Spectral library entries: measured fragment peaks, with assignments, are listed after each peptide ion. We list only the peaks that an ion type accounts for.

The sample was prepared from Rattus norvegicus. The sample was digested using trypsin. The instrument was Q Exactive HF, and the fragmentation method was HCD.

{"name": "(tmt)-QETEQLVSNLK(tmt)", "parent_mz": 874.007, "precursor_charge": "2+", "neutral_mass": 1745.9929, "mz_array": [230.170,330.236,358.229,376.276,487.271,489.359,588.316,603.405,690.439,717.362,789.507,845.419,865.014,865.497,958.507,1030.645,1057.577,1159.687,1258.644,1260.724,1371.727,1389.783], "intensity_array": [86.08,12.52,27.04,100.00,21.91,12.75,10.38,12.10,36.81,18.56,21.27,21.12,17.12,65.07,25.02,11.92,24.18,8.05,10.03,11.37,10.11,13.59], "ion": ["tag ion","a1","b1","y1","b2","y2","b3","y3","y4","b4","y5","b5","p-18^2","p-17^2","b6","y7","b7","y8","b9","y9","b10","y10"]}
Certainty: secure